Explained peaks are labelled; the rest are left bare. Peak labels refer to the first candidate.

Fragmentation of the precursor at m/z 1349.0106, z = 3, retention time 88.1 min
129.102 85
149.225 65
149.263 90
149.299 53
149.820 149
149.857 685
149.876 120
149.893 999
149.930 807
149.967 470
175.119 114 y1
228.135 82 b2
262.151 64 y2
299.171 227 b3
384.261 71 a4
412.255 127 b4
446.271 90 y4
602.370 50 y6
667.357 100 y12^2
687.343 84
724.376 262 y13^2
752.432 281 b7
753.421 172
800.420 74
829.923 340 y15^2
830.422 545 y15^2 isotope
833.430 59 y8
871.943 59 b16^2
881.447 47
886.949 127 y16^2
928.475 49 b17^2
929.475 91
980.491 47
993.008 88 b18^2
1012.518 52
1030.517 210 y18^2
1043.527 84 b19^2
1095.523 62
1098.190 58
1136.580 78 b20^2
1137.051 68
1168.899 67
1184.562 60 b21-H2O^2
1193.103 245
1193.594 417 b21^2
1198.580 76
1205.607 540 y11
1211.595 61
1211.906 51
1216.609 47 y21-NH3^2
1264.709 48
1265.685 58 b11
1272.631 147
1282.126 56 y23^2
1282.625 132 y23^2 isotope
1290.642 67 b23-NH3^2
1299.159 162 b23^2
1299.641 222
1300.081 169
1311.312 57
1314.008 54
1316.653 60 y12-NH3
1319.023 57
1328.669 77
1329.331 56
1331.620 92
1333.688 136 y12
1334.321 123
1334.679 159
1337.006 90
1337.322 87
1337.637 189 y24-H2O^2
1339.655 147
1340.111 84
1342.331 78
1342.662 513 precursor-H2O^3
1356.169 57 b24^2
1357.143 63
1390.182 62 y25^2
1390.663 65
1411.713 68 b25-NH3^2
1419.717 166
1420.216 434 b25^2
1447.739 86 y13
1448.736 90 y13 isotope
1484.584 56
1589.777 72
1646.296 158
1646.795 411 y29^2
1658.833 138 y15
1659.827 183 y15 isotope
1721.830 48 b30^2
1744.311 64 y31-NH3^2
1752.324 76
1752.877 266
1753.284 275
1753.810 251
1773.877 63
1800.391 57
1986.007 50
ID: LNALKPDN[Deamidated]RIESEGGFIETWNPNNKPFQC[Carbamidomethyl]AGVALSR with an M+1 precursor (confidence 0.85)
Modifications: deamidation on N8 and carbamidomethylation on C29
Formula: C177H275N51O56S
Stretches of unproven order: L1-N2, K5-D7, N8-E11, S12-E13, G14-F16, P22-N23, P26-Q28, C29-A30, G31-V32, A33-L34

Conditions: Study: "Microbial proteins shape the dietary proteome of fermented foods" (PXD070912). Metaproteomic survey of 17 fermented foods, each analysed in triplicate, to measure how much microbial protein contributes to the food proteome. This subset holds three tempeh runs. The sample: material: tempeh; extract: SDS lysate, S-Trap tryptic peptides. Proteins were cut into peptides with trypsin. The measurements used Orbitrap Exploris 480 as the mass spectrometer and HCD for fragmentation.